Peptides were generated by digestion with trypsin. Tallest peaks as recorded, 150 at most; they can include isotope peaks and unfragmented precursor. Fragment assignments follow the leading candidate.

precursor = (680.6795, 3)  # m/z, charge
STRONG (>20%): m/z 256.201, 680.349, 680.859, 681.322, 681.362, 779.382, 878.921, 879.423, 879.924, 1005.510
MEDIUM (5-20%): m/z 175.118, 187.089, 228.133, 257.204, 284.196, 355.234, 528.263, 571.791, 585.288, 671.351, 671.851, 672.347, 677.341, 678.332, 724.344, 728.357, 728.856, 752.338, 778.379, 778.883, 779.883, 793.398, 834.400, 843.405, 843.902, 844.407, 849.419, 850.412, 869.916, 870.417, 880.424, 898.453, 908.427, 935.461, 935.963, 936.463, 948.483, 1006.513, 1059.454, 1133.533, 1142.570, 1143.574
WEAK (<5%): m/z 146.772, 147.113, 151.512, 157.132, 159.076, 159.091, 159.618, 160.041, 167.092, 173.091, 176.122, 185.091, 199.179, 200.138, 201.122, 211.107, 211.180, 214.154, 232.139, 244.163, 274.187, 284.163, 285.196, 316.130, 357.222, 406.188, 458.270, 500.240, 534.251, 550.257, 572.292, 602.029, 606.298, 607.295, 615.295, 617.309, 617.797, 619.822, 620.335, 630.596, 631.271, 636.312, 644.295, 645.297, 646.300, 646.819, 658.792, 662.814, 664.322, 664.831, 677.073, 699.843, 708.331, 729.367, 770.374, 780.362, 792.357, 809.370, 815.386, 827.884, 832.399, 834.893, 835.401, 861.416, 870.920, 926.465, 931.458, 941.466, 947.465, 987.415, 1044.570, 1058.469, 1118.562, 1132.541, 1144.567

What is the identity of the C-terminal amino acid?
The residue is arginine (R).

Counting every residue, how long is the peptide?
It contains 20 residues.

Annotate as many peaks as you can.
- 175.118: y1
- 406.188: y3
- 606.298: y5
- 677.341: y6
- 778.379: y7
- 849.419: y8
- 948.483: y9
- 1005.510: y10
- 1142.570: y11
- 571.791: y11++
- 664.322: y13++
- 699.843: y14++
- 728.357: y15++
- 778.883: y16++
- 843.405: y17++
- 878.921: y18++
- 935.461: y19++
- 284.196: b2
- 355.234: b3
- 898.453: b9
- 832.399: y8-NH3
- 931.458: y9-NH3
- 770.374: y16-NH3++
- 834.400: y17-H2O++
- 869.916: y18-H2O++
- 870.417: y18-NH3++
- 926.465: y19-H2O++
- 256.201: a2
- 159.076: internal TG
- 173.091: internal AT
- 201.122: internal TV
- 228.133: internal GVA
- 176.122: y1 isotope
- 257.204: a2 isotope
- 285.196: b2 isotope
- 572.292: y11++ isotope
- 728.856: y15++ isotope
- 779.382: y16++ isotope
- 779.883: y16++ 2nd isotope
- 843.902: y17++ isotope
- 844.407: y17++ 2nd isotope
- 870.920: y18-NH3++ isotope
- 879.423: y18++ isotope
- 879.924: y18++ 2nd isotope
- 880.424: y18++ 3rd isotope
- 935.963: y19++ isotope
- 936.463: y19++ 2nd isotope
- 1006.513: y10 isotope
- 1143.574: y11 isotope

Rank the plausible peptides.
{"[+57.0215]-IIAETGAGQHGVATATVC[+57.0215]AR": "good, 85%"}

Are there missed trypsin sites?
No.